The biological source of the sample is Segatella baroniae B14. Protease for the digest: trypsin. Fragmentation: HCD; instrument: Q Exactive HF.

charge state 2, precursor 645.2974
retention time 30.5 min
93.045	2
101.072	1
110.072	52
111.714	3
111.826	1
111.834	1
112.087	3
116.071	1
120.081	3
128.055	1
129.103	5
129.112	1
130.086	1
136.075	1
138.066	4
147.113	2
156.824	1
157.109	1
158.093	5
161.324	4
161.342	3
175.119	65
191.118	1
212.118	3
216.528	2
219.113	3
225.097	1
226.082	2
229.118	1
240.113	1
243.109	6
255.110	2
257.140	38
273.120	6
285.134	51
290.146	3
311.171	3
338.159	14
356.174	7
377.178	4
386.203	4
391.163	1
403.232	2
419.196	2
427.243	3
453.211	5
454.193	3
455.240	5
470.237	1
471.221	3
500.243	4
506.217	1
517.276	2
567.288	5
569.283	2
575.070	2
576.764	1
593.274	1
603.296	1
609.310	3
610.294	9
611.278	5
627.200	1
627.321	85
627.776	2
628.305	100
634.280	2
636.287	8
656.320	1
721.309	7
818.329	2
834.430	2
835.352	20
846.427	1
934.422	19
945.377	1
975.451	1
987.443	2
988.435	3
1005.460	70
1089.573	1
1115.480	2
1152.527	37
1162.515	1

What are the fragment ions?
175.12 (y1), 290.15 (y2), 377.18 (y3), 506.22 (y4), 634.28 (y5), 721.31 (y6), 835.35 (y7), 934.42 (y8), 1005.46 (y9), 1152.53 (y10), 576.76 (y10^2+), 285.13 (b2), 356.17 (b3), 455.24 (b4), 569.28 (b5), 656.32 (b6), 1115.48 (b10), 157.11 (y1-H2O), 158.09 (y1-NH3), 273.12 (y2-NH3), 818.33 (y7-NH3), 987.44 (y9-H2O), 988.44 (y9-NH3), 338.16 (b3-H2O), 257.14 (a2), 427.24 (a4), 636.29 (p-H2O^2+), 191.12 (internal FA-CO), 219.11 (internal FA), 101.07 (immonium Q), 110.07 (immonium H), 112.09 (immonium R-NH3), 120.08 (immonium F), 129.11 (immonium R)

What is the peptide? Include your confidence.
1. HFAVNSQESDR (confidence 0.99)

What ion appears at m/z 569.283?
Assignment for m/z 569.283: b5, i.e. the first 5 residues (HFAVN), charge 1+.

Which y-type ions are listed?
y1, y2, y3, y4, y5, y6, y7, y8, y9 and y10.

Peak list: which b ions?
b2, b3, b4, b5, b6 and b10.

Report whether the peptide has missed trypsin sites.
There are none.